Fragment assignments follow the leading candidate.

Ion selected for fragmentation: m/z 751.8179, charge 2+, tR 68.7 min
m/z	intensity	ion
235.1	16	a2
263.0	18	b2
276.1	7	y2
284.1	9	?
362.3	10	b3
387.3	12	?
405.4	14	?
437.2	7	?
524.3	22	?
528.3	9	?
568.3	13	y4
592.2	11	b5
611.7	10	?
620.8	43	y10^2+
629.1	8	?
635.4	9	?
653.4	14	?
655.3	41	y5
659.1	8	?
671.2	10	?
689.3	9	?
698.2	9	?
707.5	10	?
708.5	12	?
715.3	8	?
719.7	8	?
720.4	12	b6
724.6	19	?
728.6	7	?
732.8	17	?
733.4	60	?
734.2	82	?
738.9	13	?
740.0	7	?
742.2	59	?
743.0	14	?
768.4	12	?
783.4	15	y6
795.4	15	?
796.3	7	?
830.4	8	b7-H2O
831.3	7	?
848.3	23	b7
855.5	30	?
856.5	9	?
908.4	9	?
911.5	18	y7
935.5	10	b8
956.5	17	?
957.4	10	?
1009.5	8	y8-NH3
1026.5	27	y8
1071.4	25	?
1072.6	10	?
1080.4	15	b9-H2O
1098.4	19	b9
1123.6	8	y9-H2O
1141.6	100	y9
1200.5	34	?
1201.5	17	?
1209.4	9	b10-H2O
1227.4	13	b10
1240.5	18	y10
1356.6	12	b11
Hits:
1. DFVDDQQSYEEK | 99%
PTMs: none; Elemental formula: C64H91N15O27; Theoretical neutral mass: 1501.6209 Da; Precursor mass error: +0.2 ppm; Share of listed intensity explained: 42%; Bonds covered: 10 of 11; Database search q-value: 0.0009; Organism: Saccharomyces cerevisiae; Measured neutral mass: 1501.621 Da; Stretches of unproven order: D1-F2

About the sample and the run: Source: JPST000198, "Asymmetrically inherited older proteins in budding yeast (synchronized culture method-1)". The sample was obtained from Saccharomyces cerevisiae. The sample: material: daughter cells; treatment: alpha-factor synchronization; time: one cell cycle after G1 release; fraction: fraction 1. The protease used was trypsin. Instrument | LTQ Orbitrap. Fragment m/z values are accurate only to about 0.5.